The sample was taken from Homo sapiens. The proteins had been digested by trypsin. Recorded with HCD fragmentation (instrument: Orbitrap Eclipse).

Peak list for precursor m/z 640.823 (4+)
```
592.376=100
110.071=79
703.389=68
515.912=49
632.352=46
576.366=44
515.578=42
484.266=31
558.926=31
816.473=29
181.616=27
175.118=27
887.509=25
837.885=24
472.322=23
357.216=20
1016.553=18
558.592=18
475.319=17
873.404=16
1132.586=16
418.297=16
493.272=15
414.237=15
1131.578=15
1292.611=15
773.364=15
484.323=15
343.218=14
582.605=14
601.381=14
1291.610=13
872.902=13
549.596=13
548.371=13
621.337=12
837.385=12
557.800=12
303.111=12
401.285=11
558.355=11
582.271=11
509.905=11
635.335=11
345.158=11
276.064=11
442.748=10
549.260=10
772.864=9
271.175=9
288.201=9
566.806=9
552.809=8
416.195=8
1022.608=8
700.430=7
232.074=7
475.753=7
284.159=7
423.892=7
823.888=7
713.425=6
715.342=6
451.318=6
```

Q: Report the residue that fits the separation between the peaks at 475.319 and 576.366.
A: The residue matching the gap of 101.047 is threonine (T), residue mass 101.048.

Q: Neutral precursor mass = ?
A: 2559.263 Da [(m/z − 1.00728) × 4].

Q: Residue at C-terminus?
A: Arginine, R.

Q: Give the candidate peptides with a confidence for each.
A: [TMTpro]-IGTHNGTFHC[Carbamidomethyl]DEALAC[Carbamidomethyl]ALLR - very strong, 99%

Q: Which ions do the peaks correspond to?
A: 110.07 (imm H); 703.39 (y(6)); 515.91 (b(11)+++ M+1); 632.35 (y(5)); 576.37 (b(3)); 515.58 (b(11)+++); 484.27 (b(7)-H2O++); 558.93 (b(12)+++ M+1); 816.47 (y(7)); 175.12 (y(1)); 887.51 (y(8)); 472.32 (y(4)); 357.22 (b(4)++); 1016.55 (y(9)); 558.59 (b(12)+++); 475.32 (b(2)); 873.40 (b(13)++ M+1); 1132.59 (y(10) M+1); 418.30 (b(1)); 493.27 (b(7)++); 414.24 (b(5)++); 1131.58 (y(10)); 1292.61 (y(11) M+1); 773.36 (b(11)++ M+1); 582.61 (b(13)+++ M+1); 1291.61 (y(11)); 872.90 (b(13)++); 548.37 (a(3)); 837.39 (b(12)++); 557.80 (b(8)-H2O++); 303.11 (internal AC[Carbamidomethyl]A); 401.29 (y(3)); 558.36 (b(3)-H2O); 582.27 (b(13)+++); 635.34 (b(9)++); 345.16 (internal LAC[Carbamidomethyl]); 276.06 (internal C[Carbamidomethyl]D); 442.75 (b(6)++); 772.86 (b(11)++); 271.18 (y(2)-NH3); 288.20 (y(2)); 566.81 (b(8)++); 416.20 (internal ALAC[Carbamidomethyl]); 232.07 (internal AC[Carbamidomethyl]); 423.89 (b(9)+++); 713.43 (b(4))

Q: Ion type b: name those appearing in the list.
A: b1, b2, b3, b4, b5, b6, b7, b8, b9, b11, b12 and b13.

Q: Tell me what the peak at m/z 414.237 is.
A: The signal at m/z 414.237 is annotated b(5)++: the first 5 residues (IGTHN), charge 2+.

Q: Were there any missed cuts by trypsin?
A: None present.

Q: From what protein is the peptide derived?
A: MYG1 exonuclease (MYG1, Q9HB07), residues 47 to 66.